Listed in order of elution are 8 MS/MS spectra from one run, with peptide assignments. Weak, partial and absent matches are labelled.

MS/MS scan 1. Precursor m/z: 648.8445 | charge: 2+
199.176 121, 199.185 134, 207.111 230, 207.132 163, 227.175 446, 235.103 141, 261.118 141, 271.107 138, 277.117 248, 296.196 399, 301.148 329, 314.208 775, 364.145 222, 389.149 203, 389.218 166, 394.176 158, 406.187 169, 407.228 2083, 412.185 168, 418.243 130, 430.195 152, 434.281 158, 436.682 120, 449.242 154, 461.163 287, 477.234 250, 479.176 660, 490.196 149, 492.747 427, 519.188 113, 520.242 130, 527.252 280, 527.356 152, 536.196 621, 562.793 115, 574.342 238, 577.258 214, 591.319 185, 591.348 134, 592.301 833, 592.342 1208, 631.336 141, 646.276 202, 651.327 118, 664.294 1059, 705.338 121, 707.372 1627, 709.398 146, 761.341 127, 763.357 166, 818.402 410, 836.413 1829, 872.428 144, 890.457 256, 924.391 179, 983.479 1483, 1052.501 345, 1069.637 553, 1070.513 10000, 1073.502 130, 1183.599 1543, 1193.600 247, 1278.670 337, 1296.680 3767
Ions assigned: 407.228 is y3; 592.342 is y5; 707.372 is y6; 836.413 is y7; 983.479 is y8; 1070.513 is y9; 1183.599 is y10; 592.301 is y10^2; 227.175 is b2; 314.208 is b3; 705.338 is b6; 890.457 is b8; 389.218 is y3-18; 818.402 is y7-18; 1052.501 is y9-18; 527.252 is y9-17^2; 296.196 is b3-18; 1296.680 is precursor; 277.117 is internal FE; 301.148 is internal DGK; 430.195 is internal EDGK; 477.234 is internal ISFE; 479.176 is internal SFED
Possible peptides:
- LISFEDGKPYK (99%)
Molecular formula: C61H93N13O18 | Cleavages seen: 7 of 10 | Protein's organism: Caulobacter vibrioides | Cleavage: one end was not made by the enzyme

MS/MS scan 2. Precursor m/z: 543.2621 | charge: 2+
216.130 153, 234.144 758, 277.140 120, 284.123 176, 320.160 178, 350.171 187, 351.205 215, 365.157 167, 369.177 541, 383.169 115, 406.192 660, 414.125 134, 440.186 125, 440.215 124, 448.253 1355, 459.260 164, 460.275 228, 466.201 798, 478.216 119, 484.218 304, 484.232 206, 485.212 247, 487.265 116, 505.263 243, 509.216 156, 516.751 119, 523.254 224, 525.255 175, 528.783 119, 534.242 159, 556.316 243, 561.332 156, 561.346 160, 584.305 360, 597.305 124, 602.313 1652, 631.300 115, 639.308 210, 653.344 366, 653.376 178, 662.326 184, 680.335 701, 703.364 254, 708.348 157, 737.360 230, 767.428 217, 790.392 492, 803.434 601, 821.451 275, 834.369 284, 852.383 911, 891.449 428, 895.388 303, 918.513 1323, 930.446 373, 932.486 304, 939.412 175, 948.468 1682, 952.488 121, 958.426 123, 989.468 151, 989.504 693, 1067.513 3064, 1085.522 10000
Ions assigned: 234.144 is y2; 406.192 is y4; 505.263 is y5; 602.313 is y6; 703.364 is y7; 790.392 is y8; 891.449 is y9; 948.468 is y10; 383.169 is b4; 484.218 is b5; 680.335 is b7; 737.360 is b8; 369.177 is b8^2; 852.383 is b9; 939.412 is b10; 216.130 is y2-18; 584.305 is y6-18; 930.446 is y10-18; 365.157 is b4-18; 466.201 is b5-18; 662.326 is b7-18; 834.369 is b9-18; 1085.522 is precursor
Possible peptides:
- HGTSTPVGDSK (99%)
Molecular formula: C44H72N14O18 | Cleavages seen: 10 of 10 | Protein's organism: Caulobacter vibrioides | Cleavage: one end was not made by the enzyme

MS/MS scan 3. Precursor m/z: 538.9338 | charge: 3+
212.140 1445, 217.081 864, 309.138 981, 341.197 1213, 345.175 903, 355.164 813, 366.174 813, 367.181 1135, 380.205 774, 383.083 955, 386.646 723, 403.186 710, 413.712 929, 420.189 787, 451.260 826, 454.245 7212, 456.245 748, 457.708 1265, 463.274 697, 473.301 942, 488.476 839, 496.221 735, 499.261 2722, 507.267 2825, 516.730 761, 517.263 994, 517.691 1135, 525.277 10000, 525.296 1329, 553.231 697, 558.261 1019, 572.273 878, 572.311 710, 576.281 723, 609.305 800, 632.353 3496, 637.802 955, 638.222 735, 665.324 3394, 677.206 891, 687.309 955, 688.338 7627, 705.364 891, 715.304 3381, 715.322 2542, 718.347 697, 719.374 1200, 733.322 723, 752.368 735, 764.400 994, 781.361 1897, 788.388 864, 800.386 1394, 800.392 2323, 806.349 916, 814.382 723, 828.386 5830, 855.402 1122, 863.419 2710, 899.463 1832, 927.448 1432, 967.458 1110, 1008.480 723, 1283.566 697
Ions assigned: 454.245 is y4; 525.277 is y5; 688.338 is y6; 665.324 is b6; 828.386 is b7; 927.448 is b8; 572.273 is b10-18^2; 800.392 is a7; 899.463 is a8; 366.174 is internal DLH
Possible peptides:
- IDLHEGYVYAQ(-nh3)APR (35%)

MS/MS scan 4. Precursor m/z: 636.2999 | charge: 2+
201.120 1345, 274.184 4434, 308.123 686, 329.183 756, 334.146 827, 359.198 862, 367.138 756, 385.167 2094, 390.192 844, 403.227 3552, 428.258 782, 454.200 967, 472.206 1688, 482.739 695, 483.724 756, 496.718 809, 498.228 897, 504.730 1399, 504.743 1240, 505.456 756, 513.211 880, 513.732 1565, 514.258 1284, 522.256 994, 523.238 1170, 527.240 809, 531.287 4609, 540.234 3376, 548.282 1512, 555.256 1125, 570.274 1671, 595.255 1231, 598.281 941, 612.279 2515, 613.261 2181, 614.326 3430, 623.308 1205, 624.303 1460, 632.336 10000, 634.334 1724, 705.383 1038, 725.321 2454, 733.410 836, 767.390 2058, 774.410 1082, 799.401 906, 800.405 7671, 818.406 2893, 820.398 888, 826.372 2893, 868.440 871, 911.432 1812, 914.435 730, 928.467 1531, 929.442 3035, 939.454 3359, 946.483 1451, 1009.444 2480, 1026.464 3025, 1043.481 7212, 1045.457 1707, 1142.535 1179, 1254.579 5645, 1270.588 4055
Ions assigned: 274.184 is y2; 403.227 is y3; 531.287 is y4; 614.326 is y5; 800.405 is y6; 928.467 is y7; 1043.481 is y8; 522.256 is y8^2; 472.206 is b4; 514.258 is y4-17; 911.432 is y7-17; 1026.464 is y8-17; 513.732 is y8-17^2; 570.274 is y9-17^2; 454.200 is b4-18; 201.120 is a2; 513.211 is internal DQWT(-h2o)
Possible peptides:
- DLDQWT(-h2o)QEVR (50%)
- DLD(-h2o)QWTQEVR (30%)

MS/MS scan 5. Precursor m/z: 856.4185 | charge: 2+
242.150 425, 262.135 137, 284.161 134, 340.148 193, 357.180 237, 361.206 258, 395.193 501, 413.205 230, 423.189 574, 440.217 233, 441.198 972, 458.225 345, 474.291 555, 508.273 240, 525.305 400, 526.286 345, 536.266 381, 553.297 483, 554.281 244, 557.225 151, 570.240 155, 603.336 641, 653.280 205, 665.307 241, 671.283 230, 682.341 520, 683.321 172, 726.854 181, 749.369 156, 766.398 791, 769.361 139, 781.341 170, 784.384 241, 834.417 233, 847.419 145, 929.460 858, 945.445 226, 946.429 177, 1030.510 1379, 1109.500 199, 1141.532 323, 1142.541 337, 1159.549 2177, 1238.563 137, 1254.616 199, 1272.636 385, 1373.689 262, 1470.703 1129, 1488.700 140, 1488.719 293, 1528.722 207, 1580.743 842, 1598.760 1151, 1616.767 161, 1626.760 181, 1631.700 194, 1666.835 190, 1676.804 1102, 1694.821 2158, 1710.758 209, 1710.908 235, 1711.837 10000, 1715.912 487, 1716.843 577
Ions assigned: 361.206 is y3; 474.291 is y4; 603.336 is y5; 766.398 is y6; 929.460 is y7; 1030.510 is y8; 1159.549 is y9; 1272.636 is y10; 1470.703 is y12; 1598.760 is y13; 242.150 is b2; 357.180 is b3; 440.217 is b4; 553.297 is b5; 682.341 is b6; 1238.563 is b10; 749.369 is y6-17; 1141.532 is y9-18; 1254.616 is y10-18; 726.854 is y12-18^2; 1580.743 is y13-18; 340.148 is b3-17; 423.189 is b4-17; 536.266 is b5-17; 665.307 is b6-17; 525.305 is a5; 847.419 is precursor-18^2; 1711.837 is precursor; 441.198 is internal DT(-h2o)IE; 557.225 is internal ETYY; 1142.541 is y9-18 isotope
Possible peptides:
- LQDT(-h2o)IETYYELVDK (60%)
- LQD(-h2o)TIETYYELVDK (25%)
Protein's organism: Caulobacter vibrioides

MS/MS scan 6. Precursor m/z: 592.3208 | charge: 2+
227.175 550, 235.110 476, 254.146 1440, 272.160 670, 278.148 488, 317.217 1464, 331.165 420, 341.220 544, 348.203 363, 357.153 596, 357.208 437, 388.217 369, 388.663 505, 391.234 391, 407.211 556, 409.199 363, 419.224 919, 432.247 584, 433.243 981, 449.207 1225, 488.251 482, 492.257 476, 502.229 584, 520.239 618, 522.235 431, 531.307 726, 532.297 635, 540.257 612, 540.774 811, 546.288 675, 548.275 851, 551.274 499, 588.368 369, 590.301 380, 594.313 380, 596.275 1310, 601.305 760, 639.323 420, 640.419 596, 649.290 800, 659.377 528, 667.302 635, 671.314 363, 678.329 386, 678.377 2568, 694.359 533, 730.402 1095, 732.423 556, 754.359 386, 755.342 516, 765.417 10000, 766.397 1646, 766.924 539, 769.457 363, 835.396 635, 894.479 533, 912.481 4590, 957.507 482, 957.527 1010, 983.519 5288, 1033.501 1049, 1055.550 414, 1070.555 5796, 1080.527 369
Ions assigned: 317.217 is y3; 432.247 is y4; 531.307 is y5; 678.377 is y6; 765.417 is y7; 912.481 is y8; 983.519 is y9; 492.257 is y9^2; 1070.555 is y10; 272.160 is b3; 419.224 is b4; 894.479 is y8-18; 254.146 is b3-18; 488.251 is b5-18; 391.234 is a4
Possible peptides:
- ISAFSFVDVAK (99%)
Molecular formula: C56H86N12O16 | Cleavages seen: 8 of 10 | Protein's organism: Caulobacter vibrioides | Cleavage: one end was not made by the enzyme

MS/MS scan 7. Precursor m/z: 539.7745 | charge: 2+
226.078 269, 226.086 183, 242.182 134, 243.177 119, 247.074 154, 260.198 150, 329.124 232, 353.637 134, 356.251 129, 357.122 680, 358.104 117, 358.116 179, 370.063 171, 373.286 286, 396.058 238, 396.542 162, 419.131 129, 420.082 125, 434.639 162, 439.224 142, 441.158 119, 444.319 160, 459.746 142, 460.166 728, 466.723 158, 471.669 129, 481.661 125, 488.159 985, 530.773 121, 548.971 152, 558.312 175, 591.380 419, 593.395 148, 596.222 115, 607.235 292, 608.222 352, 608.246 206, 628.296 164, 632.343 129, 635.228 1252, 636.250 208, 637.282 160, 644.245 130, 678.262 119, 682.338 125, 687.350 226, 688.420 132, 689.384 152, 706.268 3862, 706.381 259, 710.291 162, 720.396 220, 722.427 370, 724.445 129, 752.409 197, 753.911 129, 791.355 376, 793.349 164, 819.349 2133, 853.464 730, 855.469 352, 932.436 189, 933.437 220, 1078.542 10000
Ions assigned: 260.198 is y2; 373.286 is y3; 444.319 is y4; 591.380 is y5; 722.427 is y6; 853.464 is y7; 226.086 is b2; 357.122 is b3; 488.159 is b4; 635.228 is b5; 706.268 is b6; 819.349 is b7; 932.436 is b8; 356.251 is y3-17; 329.124 is a3; 460.166 is a4; 607.235 is a5; 791.355 is a7; 530.773 is precursor-18^2; 1078.542 is precursor; 933.437 is b8 isotope
Possible peptides:
- QD(-h2o)MMFAILK (90%)
Molecular formula: C49H79N11O12S2 | Cleavages seen: 7 of 8 | Protein's organism: Caulobacter vibrioides

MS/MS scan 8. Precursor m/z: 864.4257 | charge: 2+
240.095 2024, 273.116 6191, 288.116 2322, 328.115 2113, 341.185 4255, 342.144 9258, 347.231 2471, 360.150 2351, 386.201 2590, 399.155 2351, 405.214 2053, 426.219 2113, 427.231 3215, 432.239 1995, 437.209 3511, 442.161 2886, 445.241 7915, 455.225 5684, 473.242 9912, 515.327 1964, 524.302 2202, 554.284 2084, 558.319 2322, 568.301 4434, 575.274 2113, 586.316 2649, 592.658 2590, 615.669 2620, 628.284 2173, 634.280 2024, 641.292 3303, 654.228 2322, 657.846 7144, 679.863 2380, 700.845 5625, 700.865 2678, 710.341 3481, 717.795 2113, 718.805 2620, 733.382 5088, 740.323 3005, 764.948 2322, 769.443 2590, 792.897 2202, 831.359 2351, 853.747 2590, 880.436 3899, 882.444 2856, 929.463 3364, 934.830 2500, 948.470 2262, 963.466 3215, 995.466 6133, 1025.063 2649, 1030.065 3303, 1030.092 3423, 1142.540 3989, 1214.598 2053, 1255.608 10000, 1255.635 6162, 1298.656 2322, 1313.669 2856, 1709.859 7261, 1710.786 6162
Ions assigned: 710.341 is y6; 880.436 is y8; 995.466 is y9; 1142.540 is y10; 1255.608 is y11; 273.116 is b3; 360.150 is b4; 473.242 is b5; 586.316 is b6; 733.382 is b7; 405.214 is y3-18; 342.144 is b4-18; 455.225 is b5-18; 568.301 is b6-18; 445.241 is a5; 558.319 is a6; 288.116 is internal TGE; 386.201 is internal GQSI
Possible peptides:
- SGQSILFDGLTGEQ(deam)FK (80%)

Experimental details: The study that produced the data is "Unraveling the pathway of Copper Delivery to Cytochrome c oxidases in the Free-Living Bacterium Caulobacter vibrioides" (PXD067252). Taxonomy: Caulobacter vibrioides NA1000. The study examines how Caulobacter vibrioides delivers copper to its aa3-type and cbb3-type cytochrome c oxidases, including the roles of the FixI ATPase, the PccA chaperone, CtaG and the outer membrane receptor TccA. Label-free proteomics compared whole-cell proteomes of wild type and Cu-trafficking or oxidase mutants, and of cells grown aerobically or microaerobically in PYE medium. Conditions of this sample: strain: NA1000; material: whole cells. Proteolytic enzyme: trypsin. Instrument used: timsTOF Pro.